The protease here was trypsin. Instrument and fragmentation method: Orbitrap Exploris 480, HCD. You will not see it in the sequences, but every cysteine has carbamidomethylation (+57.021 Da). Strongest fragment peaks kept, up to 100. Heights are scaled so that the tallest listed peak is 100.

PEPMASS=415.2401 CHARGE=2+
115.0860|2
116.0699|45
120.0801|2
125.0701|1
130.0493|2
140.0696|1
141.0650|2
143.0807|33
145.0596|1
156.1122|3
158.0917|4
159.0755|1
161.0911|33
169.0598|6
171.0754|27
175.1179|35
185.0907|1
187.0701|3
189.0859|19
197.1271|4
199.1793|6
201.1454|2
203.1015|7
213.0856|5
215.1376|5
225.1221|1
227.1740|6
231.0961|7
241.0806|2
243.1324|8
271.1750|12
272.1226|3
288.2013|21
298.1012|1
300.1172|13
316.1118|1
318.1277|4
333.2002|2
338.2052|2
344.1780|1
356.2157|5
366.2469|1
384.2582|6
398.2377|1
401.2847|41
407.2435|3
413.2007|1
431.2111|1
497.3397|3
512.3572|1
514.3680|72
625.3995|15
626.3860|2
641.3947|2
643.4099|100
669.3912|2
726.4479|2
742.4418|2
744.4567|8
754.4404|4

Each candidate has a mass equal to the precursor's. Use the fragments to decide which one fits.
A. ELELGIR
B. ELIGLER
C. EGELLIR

C - EGELLIR.

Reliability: 99%
Peak assignments: 158.0917 y1-NH3, 159.0755 a2, 169.0598 b2-H2O, 175.1179 y1, 187.0701 b2, 199.1793 int. LL-CO, 215.1376 int. EL-CO, 225.1221 int. EL-H2O, 227.1740 int. LL, 243.1324 int. EL, 271.1750 y2-NH3, 288.2013 y2, 298.1012 b3-H2O, 316.1118 b3, 338.2052 int. ELL-H2O, 356.2157 int. ELL, 384.2582 y3-NH3, 401.2847 y3, 497.3397 y4-NH3, 514.3680 y4, 625.3995 y5-H2O, 626.3860 y5-NH3, 643.4099 y5